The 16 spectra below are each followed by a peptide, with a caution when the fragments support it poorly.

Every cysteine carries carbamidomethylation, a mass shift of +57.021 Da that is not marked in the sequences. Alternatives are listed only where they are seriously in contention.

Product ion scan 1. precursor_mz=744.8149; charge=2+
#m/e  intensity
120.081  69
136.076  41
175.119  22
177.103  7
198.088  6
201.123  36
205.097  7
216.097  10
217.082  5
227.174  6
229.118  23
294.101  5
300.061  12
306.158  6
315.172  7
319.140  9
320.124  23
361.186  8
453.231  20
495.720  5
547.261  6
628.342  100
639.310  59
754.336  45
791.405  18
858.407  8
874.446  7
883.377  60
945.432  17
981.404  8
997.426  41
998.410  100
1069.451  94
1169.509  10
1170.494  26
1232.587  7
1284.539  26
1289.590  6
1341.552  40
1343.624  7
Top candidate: FGNTAN[Deamidated]EDWFMR
Est. probability: 98%
Molecular formula: C66H89N17O21S | Share of listed intensity explained: 60% | Stretches of unproven order: none
Fragment assignments:
120.081 imm. F
175.119 y1
177.103 a2
198.088 int NT-H2O
205.097 b2
216.097 int NT
306.158 y2
319.140 b3
453.231 y3
639.310 y4
754.336 y5
883.377 y6
998.410 y7
1069.451 y8
1170.494 y9
1284.539 y10
1341.552 y11

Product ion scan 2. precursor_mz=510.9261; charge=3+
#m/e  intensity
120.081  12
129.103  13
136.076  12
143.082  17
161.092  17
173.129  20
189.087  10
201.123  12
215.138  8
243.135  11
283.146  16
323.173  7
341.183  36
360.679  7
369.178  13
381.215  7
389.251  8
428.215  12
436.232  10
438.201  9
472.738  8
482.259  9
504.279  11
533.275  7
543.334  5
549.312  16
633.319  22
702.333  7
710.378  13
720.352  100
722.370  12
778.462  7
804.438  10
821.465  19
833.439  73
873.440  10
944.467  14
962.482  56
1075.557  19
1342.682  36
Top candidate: STN[Ammonia-loss]GLLEISEDNKK
Est. probability: 70%
Fragment assignments:
129.103 y1-H2O
161.092 a2
173.129 int IS-CO
189.087 b2
201.123 int IS
215.138 int LE-CO
243.135 int LE
360.679 y6++
369.178 int TN[Ammonia-loss]GL
381.215 int N[Ammonia-loss]GLL
389.251 y3
438.201 b5-H2O
472.738 y8-H2O++
504.279 y4
633.319 y5
702.333 y6-H2O
720.352 y6
722.370 y13++
833.439 y7
944.467 y8-H2O
962.482 y8
1075.557 y9
1342.682 y12

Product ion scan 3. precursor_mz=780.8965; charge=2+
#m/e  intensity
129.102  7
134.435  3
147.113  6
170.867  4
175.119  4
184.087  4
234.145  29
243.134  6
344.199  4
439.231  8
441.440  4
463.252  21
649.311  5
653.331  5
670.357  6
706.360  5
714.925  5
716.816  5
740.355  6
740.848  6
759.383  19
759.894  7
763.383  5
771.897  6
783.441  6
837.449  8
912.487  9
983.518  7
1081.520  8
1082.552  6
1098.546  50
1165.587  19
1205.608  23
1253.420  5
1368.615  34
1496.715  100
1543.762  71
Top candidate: [Carbamyl]-LREEVLEADTQSK
Est. probability: 70%
Fragment assignments:
129.102 a1
147.113 y1
234.145 y2
344.199 y3-H2O
463.252 y4
649.311 y6
653.331 b5-NH3
670.357 b5
771.897 p-H2O++
783.441 b6
912.487 b7
983.518 b8
1081.520 b9-NH3
1098.546 b9

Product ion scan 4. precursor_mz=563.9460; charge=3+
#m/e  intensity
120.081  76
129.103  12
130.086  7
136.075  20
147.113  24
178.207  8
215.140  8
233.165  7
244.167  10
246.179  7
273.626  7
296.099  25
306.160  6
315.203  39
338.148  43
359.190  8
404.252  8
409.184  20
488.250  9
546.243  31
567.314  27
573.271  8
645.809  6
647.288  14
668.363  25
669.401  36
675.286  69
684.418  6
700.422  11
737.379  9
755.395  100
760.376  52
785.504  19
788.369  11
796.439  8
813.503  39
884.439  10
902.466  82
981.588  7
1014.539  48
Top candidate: [Carbamyl]-DHIHEIFSTYGTVK
Est. probability: 85%
Molecular formula: C76H112N20O24 | Share of listed intensity explained: 70% | Stretches of unproven order: D1-H2, G11-T12
Fragment assignments:
120.081 imm. F
129.103 y1-H2O
130.086 y1-NH3
136.075 imm. Y
147.113 y1
246.179 y2
273.626 b4++
296.099 b2
338.148 b5++
404.252 y4
409.184 b3
546.243 b4
567.314 y5
647.288 a5
668.363 y6
675.286 b5
737.379 y7-H2O
755.395 y7
760.376 a6
788.369 b6
902.466 y8

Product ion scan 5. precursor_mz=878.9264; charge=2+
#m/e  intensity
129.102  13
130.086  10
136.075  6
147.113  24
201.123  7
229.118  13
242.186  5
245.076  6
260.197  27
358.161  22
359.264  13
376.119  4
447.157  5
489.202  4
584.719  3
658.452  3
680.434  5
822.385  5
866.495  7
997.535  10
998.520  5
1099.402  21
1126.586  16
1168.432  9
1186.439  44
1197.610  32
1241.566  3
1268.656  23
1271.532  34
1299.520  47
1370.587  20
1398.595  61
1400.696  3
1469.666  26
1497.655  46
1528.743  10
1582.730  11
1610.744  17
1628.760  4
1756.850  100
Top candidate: LDEMAAEMADSIVVLK and a sodium ion in place of a proton (+21.982 Da), position not fixed by the fragments
Est. probability: 90%
Fragment assignments:
129.102 y1-H2O
130.086 y1-NH3
147.113 y1
201.123 a2
229.118 b2
242.186 y2-H2O
245.076 int DE
260.197 y2
358.161 b3
359.264 y3
376.119 int DEM
447.157 int DEMA
489.202 b4
658.452 y6
822.385 y15++
866.495 y8
997.535 y9
1099.402 b10
1126.586 y10
1168.432 b11-H2O
1186.439 b11
1197.610 y11
1268.656 y12
1271.532 a12
1299.520 b12
1370.587 a13
1398.595 b13
1469.666 a14
1497.655 b14
1528.743 y14
1610.744 b15
1756.850 p

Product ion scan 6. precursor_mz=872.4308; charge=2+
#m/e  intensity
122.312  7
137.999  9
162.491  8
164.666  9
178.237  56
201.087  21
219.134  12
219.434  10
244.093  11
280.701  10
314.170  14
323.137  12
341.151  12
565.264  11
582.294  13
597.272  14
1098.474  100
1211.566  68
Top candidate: QDPIQSNEGEIIAEIS picked at isotope +1
Est. probability: 85%
Molecular formula: C73H119N19O30 | Share of listed intensity explained: 65% | Stretches of unproven order: Q1-D2, I4-Q5, S6-E10, I12-E14, I15-S16
Fragment assignments:
201.087 int AE
219.134 y2
244.093 b2
323.137 b3-H2O
341.151 b3
565.264 b5-NH3
582.294 b5
1098.474 b10
1211.566 b11

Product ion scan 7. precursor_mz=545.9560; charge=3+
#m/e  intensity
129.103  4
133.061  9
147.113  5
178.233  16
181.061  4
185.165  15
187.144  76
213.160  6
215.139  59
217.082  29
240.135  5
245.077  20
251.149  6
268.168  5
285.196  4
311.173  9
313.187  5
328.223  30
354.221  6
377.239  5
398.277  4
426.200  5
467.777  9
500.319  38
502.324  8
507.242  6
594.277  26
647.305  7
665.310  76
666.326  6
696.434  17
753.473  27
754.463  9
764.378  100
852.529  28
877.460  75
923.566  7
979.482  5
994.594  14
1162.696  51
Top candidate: DENNPAAAVGPVPQKK picked at isotope +1
Est. probability: 99%
Molecular formula: C70H115N21O24 | Share of listed intensity explained: 26% | Stretches of unproven order: D1-E2, P5-A7, V9-G10, P11-V12, P13-K15
Fragment assignments:
129.103 y1-H2O
147.113 y1
217.082 a2
240.135 int PAA
245.077 b2
311.173 int PAAA
313.187 int AAAV
500.319 y4
696.434 y6
852.529 y8
923.566 y9
1162.696 y12

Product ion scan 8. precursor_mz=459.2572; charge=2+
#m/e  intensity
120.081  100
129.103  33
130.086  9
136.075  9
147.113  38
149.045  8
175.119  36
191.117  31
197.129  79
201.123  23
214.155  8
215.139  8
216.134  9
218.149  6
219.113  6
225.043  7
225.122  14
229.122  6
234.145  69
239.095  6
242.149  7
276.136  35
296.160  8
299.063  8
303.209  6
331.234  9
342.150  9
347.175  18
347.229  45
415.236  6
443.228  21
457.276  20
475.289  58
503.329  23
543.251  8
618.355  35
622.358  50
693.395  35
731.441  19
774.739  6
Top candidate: [Glu->pyro-Glu]-ELAFQISK
Est. probability: 75%
Fragment assignments:
120.081 imm. F
129.103 y1-H2O
130.086 y1-NH3
147.113 y1
191.117 int AF-CO
197.129 a2
201.123 int IS
214.155 int QI-CO
216.134 y2-H2O
219.113 int AF
225.122 b2
234.145 y2
242.149 int QI
276.136 int FQ
296.160 b3
347.229 y3
415.236 a4
443.228 b4
457.276 y4-H2O
475.289 y4
622.358 y5
693.395 y6

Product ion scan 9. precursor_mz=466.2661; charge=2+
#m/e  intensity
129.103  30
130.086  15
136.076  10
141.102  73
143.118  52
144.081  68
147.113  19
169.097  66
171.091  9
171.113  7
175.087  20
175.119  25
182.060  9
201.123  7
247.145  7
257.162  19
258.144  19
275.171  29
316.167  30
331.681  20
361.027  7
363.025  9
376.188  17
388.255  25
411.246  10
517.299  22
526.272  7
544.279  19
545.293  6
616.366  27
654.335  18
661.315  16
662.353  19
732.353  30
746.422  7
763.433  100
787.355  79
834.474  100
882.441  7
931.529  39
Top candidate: PAFVEIQK
Est. probability: 99%
Molecular formula: C44H70N10O12 | Share of listed intensity explained: 60% | Specificity: one end was not made by the enzyme | Stretches of unproven order: none
Fragment assignments:
129.103 y1-H2O
130.086 y1-NH3
141.102 a2
147.113 y1
169.097 b2
247.145 int FV
257.162 y2-H2O
258.144 y2-NH3
275.171 y2
316.167 b3
376.188 int FVE
388.255 y3
517.299 y4
526.272 b5-H2O
544.279 b5
616.366 y5
763.433 y6
834.474 y7
931.529 p

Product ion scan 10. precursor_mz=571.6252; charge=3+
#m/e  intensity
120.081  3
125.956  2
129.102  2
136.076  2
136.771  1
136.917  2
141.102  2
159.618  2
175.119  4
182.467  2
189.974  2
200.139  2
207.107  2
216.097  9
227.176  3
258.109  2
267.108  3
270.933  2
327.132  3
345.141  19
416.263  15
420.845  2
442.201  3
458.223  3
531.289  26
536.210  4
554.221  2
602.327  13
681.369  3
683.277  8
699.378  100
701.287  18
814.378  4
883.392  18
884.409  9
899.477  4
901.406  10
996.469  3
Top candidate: EHADTFLSLPAN[Deamidated]QLR
Est. probability: 95%
Molecular formula: C75H117N21O25 | Share of listed intensity explained: 74% | Stretches of unproven order: E1-H2, A3-T5, Q13-L14
Fragment assignments:
120.081 imm. F
175.119 y1
267.108 b2
416.263 y3
442.201 b8-H2O++
531.289 y4
536.210 b5-H2O
554.221 b5
602.327 y5
683.277 b6-H2O
699.378 y6
701.287 b6
814.378 b7
883.392 b8-H2O
901.406 b8

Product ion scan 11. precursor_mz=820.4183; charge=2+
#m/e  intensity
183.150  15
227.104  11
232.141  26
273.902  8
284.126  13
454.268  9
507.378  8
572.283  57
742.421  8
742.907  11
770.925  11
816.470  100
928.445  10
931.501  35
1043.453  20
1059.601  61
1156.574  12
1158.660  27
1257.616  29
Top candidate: TAPLTLDLQDPQN[Deamidated]GR
Est. probability: 90%
Molecular formula: C69H114N20O26 | Share of listed intensity explained: 28% | Stretches of unproven order: T1-L4, L6-D7, L8-D10, P11-N13, G14-R15
Fragment assignments:
232.141 y2
572.283 y5
928.445 y8
1156.574 y10
1257.616 y11

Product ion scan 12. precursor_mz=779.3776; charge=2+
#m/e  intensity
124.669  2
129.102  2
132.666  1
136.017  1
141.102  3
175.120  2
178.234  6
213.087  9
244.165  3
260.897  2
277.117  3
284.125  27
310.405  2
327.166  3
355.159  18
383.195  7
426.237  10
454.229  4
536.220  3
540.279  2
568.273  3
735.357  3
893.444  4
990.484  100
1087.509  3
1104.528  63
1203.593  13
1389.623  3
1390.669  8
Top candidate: APN[Deamidated]AVNPGTWSGMVR
Est. probability: 95%
Molecular formula: C67H104N20O21S | Share of listed intensity explained: 89% | Stretches of unproven order: A1-N3, G8-T9, W10-V14
Fragment assignments:
141.102 a2
175.120 y1
213.087 int PN[Deamidated]
284.125 b3
327.166 a4
355.159 b4
383.195 int PN[Deamidated]AV
426.237 a5
454.229 b5
540.279 a6
568.273 b6
735.357 y6
893.444 y8
990.484 y9
1087.509 y10-NH3
1104.528 y10
1203.593 y11

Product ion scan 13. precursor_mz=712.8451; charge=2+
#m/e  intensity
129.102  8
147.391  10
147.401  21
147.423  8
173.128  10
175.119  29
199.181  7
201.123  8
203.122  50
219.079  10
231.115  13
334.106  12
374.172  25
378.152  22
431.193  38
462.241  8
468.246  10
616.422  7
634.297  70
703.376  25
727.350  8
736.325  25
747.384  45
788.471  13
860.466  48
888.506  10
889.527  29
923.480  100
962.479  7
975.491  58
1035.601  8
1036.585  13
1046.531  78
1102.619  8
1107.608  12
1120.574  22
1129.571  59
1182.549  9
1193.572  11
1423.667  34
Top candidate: MVM[Oxidation]ADLLAEMAGR picked at isotope +1
Est. probability: 99%
Molecular formula: C58H102N16O19S3 | Share of listed intensity explained: 55% | Stretches of unproven order: M1-V2, A8-G12
Fragment assignments:
175.119 y1
203.122 a2
219.079 int M[Oxidation]A
231.115 b2
334.106 int M[Oxidation]AD
378.152 b3
634.297 y6
747.384 y7
860.466 y8
975.491 y9
1046.531 y10
1129.571 y11-CH4SO
1193.572 y11
1423.667 p

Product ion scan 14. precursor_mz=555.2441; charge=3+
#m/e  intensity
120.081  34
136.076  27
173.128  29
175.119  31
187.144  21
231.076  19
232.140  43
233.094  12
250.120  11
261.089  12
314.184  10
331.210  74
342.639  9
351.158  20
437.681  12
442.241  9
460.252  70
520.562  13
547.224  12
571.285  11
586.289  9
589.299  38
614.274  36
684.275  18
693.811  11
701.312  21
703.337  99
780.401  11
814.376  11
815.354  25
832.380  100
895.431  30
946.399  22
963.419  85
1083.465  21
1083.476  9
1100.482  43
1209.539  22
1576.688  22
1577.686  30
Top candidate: N[Ammonia-loss]YGFVHMENEEVGR
Est. probability: 50%
Fragment assignments:
120.081 imm. F
136.076 imm. Y
175.119 y1
232.140 y2
233.094 a2
261.089 b2
314.184 y3-NH3
331.210 y3
342.639 b6-NH3++
351.158 b6++
442.241 y4-H2O
460.252 y4
547.224 b5-NH3
571.285 y5-H2O
589.299 y5
684.275 b6-NH3
693.811 y12-NH3++
701.312 b6
703.337 y6
814.376 y7-H2O
815.354 y7-NH3
832.380 y7
946.399 y8-NH3
963.419 y8
1083.465 y9-NH3
1100.482 y9

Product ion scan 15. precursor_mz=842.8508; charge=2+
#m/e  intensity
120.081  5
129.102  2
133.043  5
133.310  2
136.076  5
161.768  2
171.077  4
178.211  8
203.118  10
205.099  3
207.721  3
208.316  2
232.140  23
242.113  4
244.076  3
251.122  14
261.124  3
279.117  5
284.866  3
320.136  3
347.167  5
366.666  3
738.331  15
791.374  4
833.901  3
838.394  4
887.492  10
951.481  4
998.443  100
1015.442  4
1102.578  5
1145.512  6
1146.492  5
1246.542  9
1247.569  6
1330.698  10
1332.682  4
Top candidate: FMCTFPYPYMN[Deamidated]GR
Est. probability: 99%
Molecular formula: C77H105N17O20S3 | Share of listed intensity explained: 63% | Stretches of unproven order: F1-M2, P6-Y7, P8-M10, G12-R13
Fragment assignments:
120.081 imm. F
133.043 imm. C(cam)
136.076 imm. Y
232.140 y2
251.122 a2
261.124 int PY
279.117 b2
347.167 y3
738.331 y6
998.443 y8
1145.512 y9
1246.542 y10

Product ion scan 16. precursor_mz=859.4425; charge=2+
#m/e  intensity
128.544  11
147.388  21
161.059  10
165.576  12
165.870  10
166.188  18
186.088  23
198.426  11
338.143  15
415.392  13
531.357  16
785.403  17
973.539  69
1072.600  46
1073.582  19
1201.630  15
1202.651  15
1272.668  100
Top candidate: ANSTAAEVNAEQLSALK picked at isotope +1
Est. probability: 45%
Next best: ANSTAAEVDAQQLSALK picked at isotope +1 (45%)
Fragment assignments under the best match:
186.088 b2
531.357 y5
973.539 y9
1072.600 y10
1201.630 y11
1272.668 y12

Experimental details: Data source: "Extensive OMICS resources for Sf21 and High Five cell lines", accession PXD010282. Organisms in this study: Spodoptera frugiperda and Trichoplusia ni. The digestion used trypsin. The peak lists were processed by MaxQuant, which moves fragments of known charge to their 1+ m/z.